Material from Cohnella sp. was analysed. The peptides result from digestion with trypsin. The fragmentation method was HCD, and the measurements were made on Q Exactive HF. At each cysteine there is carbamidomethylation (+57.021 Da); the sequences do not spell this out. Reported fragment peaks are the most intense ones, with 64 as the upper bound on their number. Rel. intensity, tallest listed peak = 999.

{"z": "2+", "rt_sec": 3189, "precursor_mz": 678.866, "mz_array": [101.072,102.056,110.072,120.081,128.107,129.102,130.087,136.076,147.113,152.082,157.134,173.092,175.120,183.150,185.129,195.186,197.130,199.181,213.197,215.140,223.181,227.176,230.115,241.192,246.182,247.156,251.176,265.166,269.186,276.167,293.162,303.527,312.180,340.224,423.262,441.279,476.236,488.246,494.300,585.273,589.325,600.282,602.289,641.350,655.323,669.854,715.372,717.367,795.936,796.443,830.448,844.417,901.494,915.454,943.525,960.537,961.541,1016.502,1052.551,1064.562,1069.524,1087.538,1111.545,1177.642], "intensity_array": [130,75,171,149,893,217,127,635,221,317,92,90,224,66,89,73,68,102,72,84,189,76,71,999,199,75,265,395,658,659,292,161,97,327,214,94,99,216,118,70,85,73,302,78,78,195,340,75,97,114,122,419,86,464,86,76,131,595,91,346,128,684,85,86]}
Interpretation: (+42.01)-HIYAQLIDDVK, probability 85%; or another sequence or form, probability 15%
Mods: acetylation on the N-terminus
Calculated monoisotopic mass: 1355.7085 Da
Backbone bonds with an ion: 8 of 10
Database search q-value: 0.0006
Source protein: Large ribosomal subunit protein uL18 (rplR, A0ABT6T9A5)
Protein positions: 39-49
Residues whose order the peaks leave open: A4-Q5
Assigned peaks:
101.072: imm Q
110.072: imm H
129.102: y1-H2O
130.087: y1-NH3
136.076: imm Y
147.113: y1
152.082: a1
246.182: y2
265.166: a2
293.162: b2
476.236: y4
589.325: y5
655.323: b5
669.854: parent-H2O++
901.494: y8
1064.562: y9
1111.545: b9
1177.642: y10